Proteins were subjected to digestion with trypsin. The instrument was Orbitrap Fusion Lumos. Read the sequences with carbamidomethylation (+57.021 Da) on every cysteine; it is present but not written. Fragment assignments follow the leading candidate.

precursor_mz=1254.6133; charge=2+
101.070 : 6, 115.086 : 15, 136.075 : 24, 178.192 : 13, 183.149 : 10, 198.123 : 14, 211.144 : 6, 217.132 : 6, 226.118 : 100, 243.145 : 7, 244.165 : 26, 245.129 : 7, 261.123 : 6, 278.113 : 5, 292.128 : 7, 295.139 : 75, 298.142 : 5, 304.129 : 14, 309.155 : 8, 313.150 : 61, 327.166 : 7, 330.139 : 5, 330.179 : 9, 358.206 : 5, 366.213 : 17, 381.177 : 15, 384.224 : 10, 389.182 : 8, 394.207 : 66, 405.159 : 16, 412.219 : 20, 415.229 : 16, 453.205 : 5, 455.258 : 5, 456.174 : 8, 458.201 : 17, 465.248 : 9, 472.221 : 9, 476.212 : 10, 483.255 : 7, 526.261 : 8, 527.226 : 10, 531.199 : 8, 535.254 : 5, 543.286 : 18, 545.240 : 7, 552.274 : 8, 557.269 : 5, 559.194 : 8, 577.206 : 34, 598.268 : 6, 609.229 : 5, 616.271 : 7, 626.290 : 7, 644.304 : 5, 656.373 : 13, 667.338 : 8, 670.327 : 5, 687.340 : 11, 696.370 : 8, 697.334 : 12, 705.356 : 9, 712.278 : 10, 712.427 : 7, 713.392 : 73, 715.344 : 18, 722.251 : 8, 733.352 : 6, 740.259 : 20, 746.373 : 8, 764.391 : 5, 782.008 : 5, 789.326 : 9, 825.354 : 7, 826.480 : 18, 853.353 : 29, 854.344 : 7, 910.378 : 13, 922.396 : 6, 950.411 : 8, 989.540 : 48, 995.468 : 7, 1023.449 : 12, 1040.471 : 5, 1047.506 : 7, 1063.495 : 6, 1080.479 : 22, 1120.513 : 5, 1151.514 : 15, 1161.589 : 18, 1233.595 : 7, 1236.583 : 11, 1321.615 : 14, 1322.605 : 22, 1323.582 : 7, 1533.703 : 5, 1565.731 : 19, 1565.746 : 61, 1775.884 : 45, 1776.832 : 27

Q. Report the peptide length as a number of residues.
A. Length: 23 residues.

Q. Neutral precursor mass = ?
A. 2507.212 Da; that is (m/z − 1.00728) times 2.

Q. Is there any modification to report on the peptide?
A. No, nothing to report.

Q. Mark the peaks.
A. 101.070 [Imm-Q], 136.075 [Imm-Y], 244.165 [y2], 295.139 [int PQS-H2O], 304.129 [b3-H2O], 313.150 [int PQS], 358.206 [y3], 389.182 [int YPQ], 405.159 [int PFC], 412.219 [int PQSV], 415.229 [y4], 476.212 [int SYPQ], 526.261 [y5-NH3], 543.286 [y5], 577.206 [int PFCGD], 616.271 [b6-H2O], 656.373 [y6], 696.370 [y7-NH3], 705.356 [a7], 713.392 [y7], 715.344 [b7-H2O], 733.352 [b7], 826.480 [y8], 989.540 [y9], 1161.589 [y11], 1321.615 [y12], 1565.746 [y14], 1775.884 [y16]

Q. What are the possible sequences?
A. ASYPQSVPIPFCGDYIGLQGNPK (99%)

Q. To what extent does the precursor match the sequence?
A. Using the theoretical m/z of 1254.6150, one obtains an error of -1.4 ppm.

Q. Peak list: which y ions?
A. y2, y3, y4, y5, y6, y7, y8, y9, y11, y12, y14 and y16.

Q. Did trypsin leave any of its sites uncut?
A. None were missed.